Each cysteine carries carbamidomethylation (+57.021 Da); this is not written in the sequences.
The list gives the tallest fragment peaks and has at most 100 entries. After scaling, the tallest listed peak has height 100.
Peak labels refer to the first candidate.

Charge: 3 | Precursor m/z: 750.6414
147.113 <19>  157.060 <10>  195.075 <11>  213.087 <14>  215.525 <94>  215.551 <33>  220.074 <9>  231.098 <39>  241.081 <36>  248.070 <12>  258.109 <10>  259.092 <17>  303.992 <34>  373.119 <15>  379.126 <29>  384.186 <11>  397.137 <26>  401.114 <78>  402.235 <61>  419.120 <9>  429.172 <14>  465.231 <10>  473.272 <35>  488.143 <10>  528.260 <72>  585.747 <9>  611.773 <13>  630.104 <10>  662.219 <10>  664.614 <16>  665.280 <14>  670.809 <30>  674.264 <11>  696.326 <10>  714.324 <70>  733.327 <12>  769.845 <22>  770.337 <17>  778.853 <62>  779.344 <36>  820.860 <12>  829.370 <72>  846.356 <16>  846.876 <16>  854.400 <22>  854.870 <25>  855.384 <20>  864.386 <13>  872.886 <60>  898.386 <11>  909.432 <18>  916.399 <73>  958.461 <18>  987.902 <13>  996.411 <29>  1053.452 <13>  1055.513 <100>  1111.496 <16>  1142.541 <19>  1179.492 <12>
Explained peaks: 401.114 -> b3-H2O, 916.399 -> y17(2+), 829.370 -> y15(2+), 714.324 -> y13(2+), 778.853 -> y14(2+), 402.235 -> y4, 872.886 -> y16(2+), 231.098 -> a2, 241.081 -> b2-H2O, 473.272 -> y5, 670.809 -> y12(2+), 996.411 -> y18(2+), 854.400 -> y8, 769.845 -> y14-H2O(2+), 147.113 -> y1, 259.092 -> b2, 770.337 -> y14-NH3(2+), 1111.496 -> y10, 664.614 -> y18(3+), 987.902 -> y18-NH3(2+), 611.773 -> y11-NH3(2+), 248.070 -> int(CS), 820.860 -> y15-NH3(2+), 488.143 -> b4-H2O, 258.109 -> int(QE), 419.120 -> b3, 220.074 -> int(CS-CO)
Top hit: EECSSTESTQQEHEDAPGTK
Assignment confidence: high, 99%
Runners-up: none
Modified residues: only the fixed ones
Matched intensity: 53%
Backbone bonds with an ion: 12 of 19
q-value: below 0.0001
Source protein: Pleckstrin homology-like domain family B member 1 (PHLDB1, G3N336)
Position in protein: 692-711
Taxon: Bos taurus

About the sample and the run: Material from Bos taurus was analysed. Sample conditions: material: testes parenchyma. Digested with trypsin. Mass spectrometer: Q Exactive. Fragmentation method: HCD.